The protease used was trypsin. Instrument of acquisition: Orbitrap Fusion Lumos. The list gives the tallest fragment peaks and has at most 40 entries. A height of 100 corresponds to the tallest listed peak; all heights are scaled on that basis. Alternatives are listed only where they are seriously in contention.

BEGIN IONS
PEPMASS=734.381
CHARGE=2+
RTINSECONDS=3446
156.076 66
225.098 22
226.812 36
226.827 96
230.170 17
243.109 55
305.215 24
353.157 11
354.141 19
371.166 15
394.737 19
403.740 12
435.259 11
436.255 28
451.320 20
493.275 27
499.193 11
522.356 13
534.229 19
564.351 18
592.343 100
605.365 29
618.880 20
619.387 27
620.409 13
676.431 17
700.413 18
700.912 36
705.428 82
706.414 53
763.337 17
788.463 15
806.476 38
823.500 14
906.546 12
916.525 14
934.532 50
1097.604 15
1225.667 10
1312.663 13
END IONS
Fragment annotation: y1 +H = 156.076; y2 +S = 243.109; y3 +Q = 371.166; y4 +Y = 534.229; y6 +TQ = 763.337; b1 +(tmtpro)-M = 436.255; b2 +G = 493.275; b3 +V = 592.343; b4 +I = 705.428; b5 +T = 806.476; b6 +Q = 934.532; b7 +Y = 1097.604; b8 +Q = 1225.667; y2-H2O = 225.098; y3-H2O = 353.157; y3-NH3 = 354.141; b5-H2O = 788.463; b6-H2O = 916.525; a3 = 564.351; whole tag = 305.215
Rank 1: (tmtpro)-MGVITQYQSH (almost certain)
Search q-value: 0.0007
Measured neutral mass: 1466.747 Da